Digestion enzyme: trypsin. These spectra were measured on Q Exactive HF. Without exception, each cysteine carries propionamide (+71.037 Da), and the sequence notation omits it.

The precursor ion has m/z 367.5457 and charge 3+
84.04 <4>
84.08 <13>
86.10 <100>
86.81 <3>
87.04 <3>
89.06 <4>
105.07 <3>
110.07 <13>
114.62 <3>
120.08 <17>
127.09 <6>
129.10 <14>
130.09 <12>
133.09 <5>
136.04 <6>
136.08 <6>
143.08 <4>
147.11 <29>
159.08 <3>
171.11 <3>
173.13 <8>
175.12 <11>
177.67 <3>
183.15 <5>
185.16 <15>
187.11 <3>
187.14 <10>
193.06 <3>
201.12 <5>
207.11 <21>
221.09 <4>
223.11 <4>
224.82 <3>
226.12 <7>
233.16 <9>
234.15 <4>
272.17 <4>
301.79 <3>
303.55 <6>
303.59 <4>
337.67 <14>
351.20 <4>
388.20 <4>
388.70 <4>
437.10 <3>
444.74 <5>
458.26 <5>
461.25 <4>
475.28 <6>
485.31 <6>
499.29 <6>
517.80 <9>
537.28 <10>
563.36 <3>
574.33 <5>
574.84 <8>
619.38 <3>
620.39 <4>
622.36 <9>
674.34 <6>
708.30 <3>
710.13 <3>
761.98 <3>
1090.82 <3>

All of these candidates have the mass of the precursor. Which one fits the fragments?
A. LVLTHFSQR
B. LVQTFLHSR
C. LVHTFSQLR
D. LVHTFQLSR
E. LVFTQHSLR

LVLTHFSQR, candidate A. b and y ions matched: 6 for A, 2 for B, 2 for C, 2 for D and 2 for E.

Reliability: probable
Fragment matches: y1 (175.12), y4 (537.28), y5 (674.34), y5 2+ (337.67), y6 2+ (388.20), y7 2+ (444.74), a2 (185.16), Imm-Q-NH3 (84.04), Imm-L/I (86.10), Imm-H (110.07), Imm-F (120.08)